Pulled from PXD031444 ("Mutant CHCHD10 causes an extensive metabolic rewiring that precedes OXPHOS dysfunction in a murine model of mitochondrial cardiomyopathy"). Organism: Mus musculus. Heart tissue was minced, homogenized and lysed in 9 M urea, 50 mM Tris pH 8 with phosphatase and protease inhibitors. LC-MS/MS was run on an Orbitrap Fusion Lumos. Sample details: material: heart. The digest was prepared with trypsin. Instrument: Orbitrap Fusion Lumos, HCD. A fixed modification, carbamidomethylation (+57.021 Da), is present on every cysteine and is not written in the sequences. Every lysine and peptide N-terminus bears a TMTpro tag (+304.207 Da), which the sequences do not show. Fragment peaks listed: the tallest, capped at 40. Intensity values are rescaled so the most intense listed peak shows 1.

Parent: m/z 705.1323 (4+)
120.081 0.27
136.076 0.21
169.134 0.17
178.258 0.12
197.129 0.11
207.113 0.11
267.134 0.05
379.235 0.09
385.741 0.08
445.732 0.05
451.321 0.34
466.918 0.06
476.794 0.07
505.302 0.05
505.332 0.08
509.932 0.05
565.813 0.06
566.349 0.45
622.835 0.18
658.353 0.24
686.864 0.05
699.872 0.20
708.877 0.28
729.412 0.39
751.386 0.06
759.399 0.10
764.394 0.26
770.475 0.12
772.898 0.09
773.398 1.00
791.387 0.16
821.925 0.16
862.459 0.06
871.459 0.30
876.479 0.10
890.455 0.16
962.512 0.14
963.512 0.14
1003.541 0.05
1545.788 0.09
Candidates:
* RLETYYNATEPVISFYDK (confidence 99%)
Theoretical neutral mass: 2816.4882 Da
Precursor error: +4.2 ppm
Source protein: Adenylate kinase isoenzyme 1 (Ak1, Q9R0Y5)
Organism: Mus musculus
Neutral mass: 2816.500 Da
Fragment assignments: {"imm. F": 120.08, "imm. Y": 136.08, "int(PV-28)": 169.13, "int(PV)": 197.13, "y1": 451.32, "b6^2": 565.81, "y2": 566.35, "b7^2": 622.84, "b8^2": 658.35, "b9-18^2": 699.87, "b9^2": 708.88, "y3": 729.41, "b10-18^2": 764.39, "b10^2": 773.40, "b11^2": 821.93, "b12-18^2": 862.46, "b12^2": 871.46, "y4": 876.48, "b14-18^2": 962.51, "y5": 963.51, "b10": 1545.79}